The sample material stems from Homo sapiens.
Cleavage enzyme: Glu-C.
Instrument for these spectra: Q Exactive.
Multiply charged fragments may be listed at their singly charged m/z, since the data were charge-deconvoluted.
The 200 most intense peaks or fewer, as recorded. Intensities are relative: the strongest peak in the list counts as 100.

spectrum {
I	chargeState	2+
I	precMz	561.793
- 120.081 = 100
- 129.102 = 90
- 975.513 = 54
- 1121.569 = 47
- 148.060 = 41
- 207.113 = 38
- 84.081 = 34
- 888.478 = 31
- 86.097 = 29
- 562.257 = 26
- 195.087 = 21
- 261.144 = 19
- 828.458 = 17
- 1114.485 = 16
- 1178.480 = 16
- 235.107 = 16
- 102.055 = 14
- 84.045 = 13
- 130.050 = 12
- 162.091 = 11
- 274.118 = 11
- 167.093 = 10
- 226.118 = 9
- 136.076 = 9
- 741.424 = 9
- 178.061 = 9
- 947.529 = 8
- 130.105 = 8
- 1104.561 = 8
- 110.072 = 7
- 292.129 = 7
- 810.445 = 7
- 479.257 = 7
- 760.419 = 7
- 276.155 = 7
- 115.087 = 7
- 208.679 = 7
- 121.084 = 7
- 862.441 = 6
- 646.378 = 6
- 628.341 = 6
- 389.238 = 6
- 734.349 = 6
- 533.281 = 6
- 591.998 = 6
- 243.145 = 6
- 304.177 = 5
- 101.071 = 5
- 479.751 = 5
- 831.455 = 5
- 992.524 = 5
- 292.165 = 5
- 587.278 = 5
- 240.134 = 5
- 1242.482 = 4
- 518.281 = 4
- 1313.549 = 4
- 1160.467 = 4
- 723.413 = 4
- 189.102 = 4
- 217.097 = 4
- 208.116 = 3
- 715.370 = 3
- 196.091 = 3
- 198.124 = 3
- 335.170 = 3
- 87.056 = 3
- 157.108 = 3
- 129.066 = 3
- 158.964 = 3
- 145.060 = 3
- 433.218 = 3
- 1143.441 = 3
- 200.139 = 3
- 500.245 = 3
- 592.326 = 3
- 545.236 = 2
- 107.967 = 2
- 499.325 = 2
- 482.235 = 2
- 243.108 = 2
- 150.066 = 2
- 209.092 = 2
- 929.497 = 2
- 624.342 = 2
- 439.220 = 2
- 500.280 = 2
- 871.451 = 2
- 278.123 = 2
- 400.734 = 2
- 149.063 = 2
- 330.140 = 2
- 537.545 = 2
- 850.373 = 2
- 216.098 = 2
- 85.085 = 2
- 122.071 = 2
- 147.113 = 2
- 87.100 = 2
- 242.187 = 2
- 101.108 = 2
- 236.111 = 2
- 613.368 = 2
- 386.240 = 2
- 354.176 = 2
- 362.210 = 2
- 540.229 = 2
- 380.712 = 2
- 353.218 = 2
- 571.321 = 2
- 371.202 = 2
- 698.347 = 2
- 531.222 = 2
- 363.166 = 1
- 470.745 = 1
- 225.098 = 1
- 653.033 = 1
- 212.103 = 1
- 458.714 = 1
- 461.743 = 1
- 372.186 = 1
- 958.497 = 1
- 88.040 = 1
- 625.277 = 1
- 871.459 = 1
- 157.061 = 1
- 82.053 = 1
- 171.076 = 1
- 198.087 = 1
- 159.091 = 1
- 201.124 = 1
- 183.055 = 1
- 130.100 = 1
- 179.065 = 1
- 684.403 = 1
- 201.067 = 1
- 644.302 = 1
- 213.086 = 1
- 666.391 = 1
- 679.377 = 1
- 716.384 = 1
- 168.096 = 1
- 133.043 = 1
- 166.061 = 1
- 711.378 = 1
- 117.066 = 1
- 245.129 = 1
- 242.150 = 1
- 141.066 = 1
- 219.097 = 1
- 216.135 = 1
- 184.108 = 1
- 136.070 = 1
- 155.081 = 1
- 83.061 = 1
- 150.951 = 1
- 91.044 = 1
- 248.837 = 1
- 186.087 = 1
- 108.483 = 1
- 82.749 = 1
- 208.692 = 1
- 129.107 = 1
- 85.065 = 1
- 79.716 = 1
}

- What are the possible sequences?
  1. FSGANKEKLE | very high, 99%

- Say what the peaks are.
  Imm-E-H2O (84.045), Imm-K-NH3 (84.081), Imm-K-NH3 M+1 (85.085), Imm-L/I (86.097), Imm-N (87.056), Imm-L/I M+1 (87.100), int GA-CO (101.071), Imm-K (101.108), Imm-E (102.055), int SG-CO (117.066), Imm-F (120.081), Imm-F M+1 (121.084), int GA (129.066), y1-H2O+ (130.050), int SG (145.060), y1+ (148.060), y1+ M+1 (149.063), int AN (186.087), int SGA-H2O (198.087), a2+ (207.113), a2+ M+1 (208.116), int SGA (216.098), b2-H2O+ (217.097), b2+ (235.107), b2+ M+1 (236.111), int KL (242.187), int GAN (243.108), int NK (243.145), y2+ (261.144), b3-H2O+ (274.118), b3+ (292.129), int SGAN (330.140), a4+ (335.170), int NKE-H2O (354.176), b4+ (363.166), int GANK (371.202), int NKE (372.186), y6++ (380.712), int KEK (386.240), y3+ (389.238), b9-H2O++ (479.257), b9-NH3++ (479.751), int KEKL (499.325), int NKEK (500.280), y4+ (518.281), y5+ (646.378), b7+ (734.349), y6+ (760.419), y7+ (831.455), b8+ (862.441), y8-NH3+ (871.451), y8+ (888.478), b9-NH3+ (958.497)

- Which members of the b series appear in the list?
  b2, b3, b4, b7 and b8.

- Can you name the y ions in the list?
  y1, y2, y3, y4, y5, y6, y7 and y8.

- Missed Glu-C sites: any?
  1, C-terminal to E7.